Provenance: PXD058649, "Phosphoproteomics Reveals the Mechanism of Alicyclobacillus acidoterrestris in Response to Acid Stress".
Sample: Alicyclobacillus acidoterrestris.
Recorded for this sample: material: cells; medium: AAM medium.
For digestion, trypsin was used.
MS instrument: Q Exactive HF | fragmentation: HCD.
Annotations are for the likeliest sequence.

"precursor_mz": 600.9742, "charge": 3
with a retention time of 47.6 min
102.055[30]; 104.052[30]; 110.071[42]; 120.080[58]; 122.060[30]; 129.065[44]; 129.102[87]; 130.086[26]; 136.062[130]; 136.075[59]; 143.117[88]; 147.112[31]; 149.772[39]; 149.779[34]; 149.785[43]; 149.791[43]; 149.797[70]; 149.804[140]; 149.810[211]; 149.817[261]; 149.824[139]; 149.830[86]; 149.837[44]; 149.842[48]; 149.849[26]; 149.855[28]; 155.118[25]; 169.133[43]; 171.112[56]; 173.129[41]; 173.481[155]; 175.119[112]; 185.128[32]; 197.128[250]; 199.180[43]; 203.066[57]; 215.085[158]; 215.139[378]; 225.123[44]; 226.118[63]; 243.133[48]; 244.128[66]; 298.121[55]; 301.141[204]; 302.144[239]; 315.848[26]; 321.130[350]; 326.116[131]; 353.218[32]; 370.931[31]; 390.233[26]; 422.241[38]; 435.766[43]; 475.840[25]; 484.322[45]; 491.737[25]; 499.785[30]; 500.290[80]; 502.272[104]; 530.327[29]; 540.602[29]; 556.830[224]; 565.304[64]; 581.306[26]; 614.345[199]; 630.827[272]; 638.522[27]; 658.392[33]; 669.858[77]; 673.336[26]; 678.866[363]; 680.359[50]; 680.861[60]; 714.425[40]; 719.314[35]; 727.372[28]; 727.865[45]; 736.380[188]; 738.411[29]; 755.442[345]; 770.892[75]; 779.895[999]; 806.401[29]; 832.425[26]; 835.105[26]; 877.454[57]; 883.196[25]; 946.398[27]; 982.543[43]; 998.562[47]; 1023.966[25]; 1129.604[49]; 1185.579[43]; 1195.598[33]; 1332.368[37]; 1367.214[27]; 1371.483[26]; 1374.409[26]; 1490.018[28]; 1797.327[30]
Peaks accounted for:
102.055 a1
175.119 y1
215.139 a2
225.123 b2-H2O
243.133 b2
435.766 y7++
500.290 y8++
502.272 y4
556.830 y9++
614.345 y10++
669.858 y11-H2O++
678.866 y11++
714.425 y6
727.372 y12-H2O++
727.865 y12-NH3++
736.380 y12++
770.892 y13-H2O++
779.895 y13++
982.543 y8-NH3
Ranked matches:
  EISDEDIERVLQQAR [0.99]
Chemical formula: C74H125N23O29
Precursor error: -0.3 ppm
Bond coverage: 10 of 14
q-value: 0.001
Protein's organism: Alicyclobacillus acidoterrestris
Neutral mass: 1799.901 Da
Residues whose order the peaks leave open: E1-I2, V10-L11, Q12-A14